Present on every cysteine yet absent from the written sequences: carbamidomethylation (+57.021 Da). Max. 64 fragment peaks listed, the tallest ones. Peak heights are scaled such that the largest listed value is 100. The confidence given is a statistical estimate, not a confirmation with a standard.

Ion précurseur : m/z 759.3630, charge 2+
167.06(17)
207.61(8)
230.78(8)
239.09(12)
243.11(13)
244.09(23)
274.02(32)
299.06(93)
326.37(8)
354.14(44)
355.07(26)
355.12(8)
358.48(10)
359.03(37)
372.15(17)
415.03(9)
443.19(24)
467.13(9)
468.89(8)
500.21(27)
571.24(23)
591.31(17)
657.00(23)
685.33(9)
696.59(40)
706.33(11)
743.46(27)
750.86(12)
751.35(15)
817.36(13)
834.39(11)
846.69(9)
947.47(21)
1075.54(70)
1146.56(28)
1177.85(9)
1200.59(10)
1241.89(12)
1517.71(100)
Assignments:
591.31  y5
706.33  y6
834.39  y7
947.47  y8
1075.54  y10
1146.56  y11
244.09  b2
372.15  b3
443.19  b4
500.21  b5
571.24  b6
817.36  y7-NH3
354.14  b3-H2O
355.12  b3-NH3
750.86  precursor-NH3^2
1517.71  precursor
Possible identities:
1) (fo)-NTQAGALQDSDKNK [0.80]
2) NT(fo)QAGALQDSDKNK [0.05]
Precursor neutral mass: 1516.711 Da

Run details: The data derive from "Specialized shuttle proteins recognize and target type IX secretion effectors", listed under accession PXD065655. In terms of species, the sample is from Flavobacterium johnsoniae. The study asks which PorP/SprF-like shuttle proteins recognize Type B C-terminal domains (CTDs) of type IX secretion substrates in Flavobacterium johnsoniae. Strains producing sfGFP fused to various CTDs, or periplasmic sfGFP as a control, were cross-linked and anti-GFP pull-downs were analysed by label-free quantitative proteomics, with three biological replicates each injected three times. Sample conditions: strain: CJ1827 (streptomycin-resistant derivative of ATCC 17061); material: cell lysate; medium: Casitone Yeast Extract (CYE); extract: anti-GFP co-immunoprecipitation after DSSO cross-linking. The protease here was trypsin. Run on Q Exactive Plus. Where isotope peaks gave a fragment's charge, it was converted to its singly charged m/z.